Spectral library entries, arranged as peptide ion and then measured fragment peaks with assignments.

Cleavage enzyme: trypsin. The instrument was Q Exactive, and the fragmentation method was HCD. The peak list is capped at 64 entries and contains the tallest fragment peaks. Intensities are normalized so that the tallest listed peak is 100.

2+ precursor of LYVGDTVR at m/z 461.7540
65.719 | 2
70.066 | 10
72.081 | 15 [Imm-V]
74.061 | 9 [Imm-T]
84.045 | 21
86.097 | 93 [Imm-L/I]
96.456 | 2
96.523 | 2
96.902 | 6
96.909 | 8
101.071 | 24
102.055 | 4
110.072 | 3
120.080 | 16
129.066 | 8
129.102 | 3
136.075 | 100 [Imm-Y]
145.097 | 3
147.113 | 3
158.092 | 3 [y1-17]
173.128 | 43 [internal TV-28]
175.118 | 23 [y1]
176.255 | 2
197.128 | 23
201.123 | 22 [internal TV]
207.112 | 3
213.088 | 3
215.138 | 32
222.192 | 2
225.124 | 7
231.113 | 8
232.139 | 11
232.213 | 2
234.143 | 9
235.144 | 3
247.837 | 3
249.122 | 3
249.159 | 92 [a2]
272.672 | 2
273.119 | 2
274.186 | 3 [y2]
277.155 | 30 [b2]
329.469 | 2
331.173 | 5
335.184 | 3
342.668 | 2
345.179 | 3
353.181 | 8
375.235 | 22 [y3]
376.230 | 2
379.208 | 20
436.218 | 4
450.245 | 20
454.233 | 4
476.273 | 5
490.259 | 3 [y4]
547.282 | 42 [y5]
551.290 | 18
610.290 | 11
628.338 | 2 [y6-18]
646.349 | 44 [y6]
662.321 | 4
679.348 | 5
723.373 | 10
ID confidence: confident

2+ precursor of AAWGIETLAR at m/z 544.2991
84.045 | 11 [Imm-E-18]
84.081 | 7
86.097 | 95 [Imm-L/I]
96.905 | 9
101.071 | 6
102.055 | 6 [Imm-E]
110.072 | 5
115.087 | 20 [a2]
120.081 | 24
129.102 | 12
130.065 | 6
130.086 | 5
132.081 | 6
136.076 | 11
143.081 | 13 [b2]
143.118 | 41 [internal GI-28]
147.112 | 5
157.134 | 15 [internal LA-28]
159.092 | 100 [Imm-W]
170.060 | 9
171.113 | 36 [internal GI]
173.128 | 4
175.119 | 26 [y1]
183.149 | 5
185.129 | 9 [internal LA]
185.165 | 12
187.087 | 10
187.145 | 6 [internal TL-28]
189.087 | 5
197.129 | 5 [internal TL-18]
199.180 | 9
201.123 | 6
210.025 | 8
213.160 | 9
215.139 | 7 [internal TL]
217.082 | 10
227.081 | 7
227.175 | 5
242.149 | 27
244.109 | 11 [internal WG]
246.156 | 18 [y2]
258.124 | 4 [internal AW]
284.197 | 14
288.203 | 4
294.148 | 6
299.172 | 4
326.243 | 8
355.234 | 11
359.239 | 6 [y3]
386.181 | 13 [b4]
401.287 | 5
456.245 | 12
460.288 | 15 [y4]
503.252 | 4
520.243 | 37
571.318 | 5 [y5-18]
574.292 | 7
589.328 | 32 [y5]
633.327 | 12
643.418 | 5
702.415 | 17 [y6]
732.397 | 5
759.436 | 62 [y7]
945.506 | 7 [y8]
ID confidence: confident

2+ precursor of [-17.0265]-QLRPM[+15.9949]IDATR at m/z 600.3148
84.045 | 9 [a1]
84.081 | 10
86.097 | 32 [Imm-L/I]
87.056 | 3
96.905 | 5
101.071 | 9 [Imm-Q]
102.056 | 3
104.053 | 3 [Imm-M]
110.071 | 8
112.087 | 4 [Imm-R-17]
115.086 | 5
120.081 | 17
129.102 | 18
136.076 | 9
143.118 | 8
147.076 | 3
147.113 | 6
158.092 | 9 [y1-17]
171.112 | 5
175.119 | 36 [y1]
186.123 | 3
187.108 | 3
197.128 | 3 [a2]
199.108 | 3
201.123 | 3
207.113 | 3 [b2-18]
212.104 | 3
213.088 | 5
214.119 | 3
217.133 | 6
219.149 | 9
225.123 | 4 [b2]
235.108 | 3
240.134 | 3
242.150 | 4
244.129 | 7
247.144 | 3
267.116 | 3
285.157 | 3
314.182 | 9
327.201 | 5
338.182 | 7
341.146 | 4
347.203 | 22 [y3]
378.206 | 3 [y7-64^2]
381.222 | 5 [b3]
398.277 | 4
410.204 | 5 [y7^2]
413.252 | 4
556.320 | 4
568.315 | 100 [precursor-64^2]
569.306 | 3
578.305 | 3
583.363 | 5
591.307 | 5 [precursor-18^2]
620.395 | 3
687.379 | 11
755.406 | 5 [y7-64]
789.424 | 10 [b7-64]
819.403 | 3 [y7]
837.372 | 7
853.424 | 7 [b7]
924.470 | 3
959.470 | 4
ID confidence: confident

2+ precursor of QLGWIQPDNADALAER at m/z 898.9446
129.102 | 17
130.086 | 14
136.076 | 20
159.092 | 14 [Imm-W]
169.134 | 16
175.120 | 27 [y1]
185.092 | 24
186.124 | 18
187.108 | 18
197.129 | 16
201.124 | 13
203.103 | 19
214.119 | 12
233.164 | 25
242.149 | 23 [b2]
244.109 | 20
261.159 | 24
262.118 | 18
287.136 | 16 [y2-17]
299.171 | 12 [b3]
300.119 | 43
316.149 | 16
318.129 | 76
327.202 | 13
332.193 | 32
349.150 | 20
361.186 | 14
375.201 | 50 [y3]
389.203 | 22
417.198 | 20
440.229 | 28
446.277 | 15
468.224 | 35 [b4-17]
474.274 | 19
504.240 | 44
518.243 | 13
522.313 | 24
559.317 | 19 [y5]
651.309 | 33
710.393 | 14
764.395 | 23
859.427 | 16 [y8]
889.410 | 11
889.932 | 17 [precursor-18^2]
890.446 | 20 [precursor-17^2]
893.435 | 16
962.455 | 51
983.490 | 25
994.482 | 73
1055.483 | 16
1071.506 | 100 [y10]
1084.539 | 32
1093.555 | 36
1112.031 | 13
1182.547 | 21 [y11-17]
1183.588 | 18
1199.568 | 18 [y11]
1221.612 | 14
1278.633 | 53
1312.648 | 24 [y12]
1334.679 | 28
1355.656 | 27
1379.681 | 48
1555.761 | 12 [y14]
ID confidence: fairly confident

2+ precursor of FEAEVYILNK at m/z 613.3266
86.097 | 78 [Imm-L/I]
101.071 | 5
102.055 | 14 [Imm-E]
110.071 | 6
120.081 | 100 [Imm-F]
122.081 | 7
129.102 | 16 [y1-18]
130.086 | 4 [y1-17]
136.076 | 18 [Imm-Y]
143.118 | 7
147.113 | 8 [y1]
157.133 | 6
171.113 | 4
175.119 | 15
183.112 | 3
185.129 | 5
185.165 | 10
186.090 | 10
187.144 | 11
197.128 | 3
199.180 | 9 [internal IL-28]
201.087 | 7 [internal EA]
201.123 | 9 [internal EV-28]
207.113 | 4
211.108 | 3 [internal EV-18]
213.160 | 4
215.138 | 7
226.118 | 4
227.175 | 7 [internal IL]
228.134 | 4 [internal LN]
229.117 | 5 [internal EV]
231.114 | 3
233.164 | 8
235.144 | 4 [internal VY-28]
245.113 | 3
249.123 | 53 [a2]
249.159 | 4 [internal YI-28]
261.156 | 17 [y2]
263.139 | 4 [internal VY]
268.129 | 5
277.118 | 34 [b2]
277.154 | 4 [internal YI]
288.203 | 5
300.155 | 9 [internal AEV]
306.701 | 4
348.155 | 7 [b3]
374.240 | 12 [y3]
392.182 | 5 [internal EVY]
402.247 | 4
463.218 | 7 [internal AEVY]
487.324 | 6 [y4]
507.225 | 4
515.328 | 6
549.296 | 5
576.304 | 4
642.352 | 4
650.389 | 9 [y5]
659.348 | 3
699.345 | 3
699.847 | 5
749.457 | 7 [y6]
878.501 | 5 [y7]
949.534 | 15 [y8]
1010.579 | 3
ID confidence: confident